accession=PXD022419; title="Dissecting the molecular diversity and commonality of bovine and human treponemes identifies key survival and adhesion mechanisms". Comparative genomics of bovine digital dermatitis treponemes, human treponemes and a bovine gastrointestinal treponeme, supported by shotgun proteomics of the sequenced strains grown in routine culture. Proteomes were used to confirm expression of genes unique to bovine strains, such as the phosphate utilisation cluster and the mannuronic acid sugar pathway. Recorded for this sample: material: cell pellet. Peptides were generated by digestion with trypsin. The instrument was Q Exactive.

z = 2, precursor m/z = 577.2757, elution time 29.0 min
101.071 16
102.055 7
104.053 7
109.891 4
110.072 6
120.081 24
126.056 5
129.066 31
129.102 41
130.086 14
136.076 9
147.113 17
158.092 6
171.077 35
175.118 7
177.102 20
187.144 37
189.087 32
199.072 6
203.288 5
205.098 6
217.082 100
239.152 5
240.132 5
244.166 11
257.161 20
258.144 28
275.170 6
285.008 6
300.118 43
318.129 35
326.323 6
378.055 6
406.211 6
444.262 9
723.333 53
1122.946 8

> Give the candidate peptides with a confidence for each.
#1 TDTISETMQK: 99%

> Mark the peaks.
217.082 b2, 723.333 y6, 300.118 b3-H2O, 129.102 y1-H2O, 318.129 b3, 189.087 a2, 258.144 y2-NH3, 257.161 y2-H2O, 147.113 y1, 101.071 imm. Q, 130.086 y1-NH3, 102.055 imm. E, 104.053 imm. M, 275.170 y2, 406.211 y3, 199.072 b2-H2O

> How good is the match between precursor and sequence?
The calculated value is m/z 577.2739, and the resulting error is +3.1 ppm.